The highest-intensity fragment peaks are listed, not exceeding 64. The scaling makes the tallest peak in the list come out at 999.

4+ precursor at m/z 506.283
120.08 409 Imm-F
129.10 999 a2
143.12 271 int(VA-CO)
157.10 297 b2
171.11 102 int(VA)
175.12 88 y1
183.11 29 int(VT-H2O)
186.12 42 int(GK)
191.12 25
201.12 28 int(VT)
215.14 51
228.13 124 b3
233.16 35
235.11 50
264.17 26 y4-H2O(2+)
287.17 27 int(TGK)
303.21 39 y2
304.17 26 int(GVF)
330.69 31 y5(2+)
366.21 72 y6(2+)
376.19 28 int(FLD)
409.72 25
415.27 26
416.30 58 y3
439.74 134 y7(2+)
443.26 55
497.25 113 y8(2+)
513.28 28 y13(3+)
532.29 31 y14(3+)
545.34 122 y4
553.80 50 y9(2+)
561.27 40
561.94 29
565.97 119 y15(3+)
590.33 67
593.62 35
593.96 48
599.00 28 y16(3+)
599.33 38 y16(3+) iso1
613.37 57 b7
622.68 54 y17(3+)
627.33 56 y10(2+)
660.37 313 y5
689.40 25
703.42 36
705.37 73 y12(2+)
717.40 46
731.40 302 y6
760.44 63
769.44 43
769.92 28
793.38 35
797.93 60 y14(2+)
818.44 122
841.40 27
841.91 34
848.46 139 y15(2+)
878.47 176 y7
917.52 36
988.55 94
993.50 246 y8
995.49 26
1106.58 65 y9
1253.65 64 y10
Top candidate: GVAVTGKGVFLDFADEIKR
Match confidence: near certain
Next best: none in contention
PTMs: none | Protein: succinate dehydrogenase (Amuc_0985, B2UQS9) | Position in protein: 361-379 | Measured neutral mass: 2021.103 Da

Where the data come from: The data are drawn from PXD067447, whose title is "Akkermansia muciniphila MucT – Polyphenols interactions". Sample species: Akkermansia muciniphila ATCC BAA-835. The sample: strain: MucT (ATCC BAA-835); material: cells; medium: basal medium; treatment: vehicle control; time: 21 h. Enzyme: trypsin. Recorded with HCD fragmentation (instrument: Orbitrap Exploris 480).